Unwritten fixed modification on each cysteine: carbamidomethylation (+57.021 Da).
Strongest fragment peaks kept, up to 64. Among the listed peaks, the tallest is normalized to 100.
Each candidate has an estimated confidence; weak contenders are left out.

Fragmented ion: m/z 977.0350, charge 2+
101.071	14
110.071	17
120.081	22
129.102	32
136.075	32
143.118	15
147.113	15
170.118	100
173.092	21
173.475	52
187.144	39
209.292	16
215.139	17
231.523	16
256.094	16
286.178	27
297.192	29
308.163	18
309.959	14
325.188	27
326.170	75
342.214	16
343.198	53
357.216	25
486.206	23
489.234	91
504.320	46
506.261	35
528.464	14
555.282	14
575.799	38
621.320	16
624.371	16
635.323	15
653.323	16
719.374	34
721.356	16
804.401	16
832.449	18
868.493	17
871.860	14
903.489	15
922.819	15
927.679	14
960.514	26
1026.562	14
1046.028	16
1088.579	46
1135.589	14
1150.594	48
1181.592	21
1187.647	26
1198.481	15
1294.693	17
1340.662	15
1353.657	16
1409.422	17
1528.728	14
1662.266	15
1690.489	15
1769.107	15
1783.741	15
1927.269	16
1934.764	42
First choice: QK(hib)YFLVGAGAIGCELLK, very likely
Modified residues: hydroxyisobutyrylation on K2
Theoretical neutral mass: 1952.0441 Da
Error: +5.8 ppm
Share of listed intensity explained: 37%
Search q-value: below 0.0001
Observed mass: 1952.055 Da
Stretches of unproven order: Q1-K2, G7-A8, G12-L16
Explained peaks:
| m/z | ion |
|---|---|
| 101.071 | a1 |
| 120.081 | immonium F |
| 129.102 | y1-H2O |
| 136.075 | immonium Y |
| 147.113 | y1 |
| 325.188 | b2-H2O |
| 326.170 | b2-NH3 |
| 343.198 | b2 |
| 489.234 | b3-NH3 |
| 506.261 | b3 |
| 635.323 | b4-H2O |
| 653.323 | b4 |
| 719.374 | y6 |
| 832.449 | y7 |
| 903.489 | y8 |
| 960.514 | y9 |
| 1088.579 | y11 |
| 1187.647 | y12 |

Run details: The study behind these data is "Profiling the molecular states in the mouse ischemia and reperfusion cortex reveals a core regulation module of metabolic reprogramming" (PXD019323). The sample was prepared from Mus musculus. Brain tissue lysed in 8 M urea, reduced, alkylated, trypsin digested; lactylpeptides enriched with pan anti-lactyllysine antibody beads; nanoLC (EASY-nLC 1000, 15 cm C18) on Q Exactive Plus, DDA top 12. Proteolysis was carried out with trypsin. Note that the data were acquired on Q Exactive Plus with HCD fragmentation.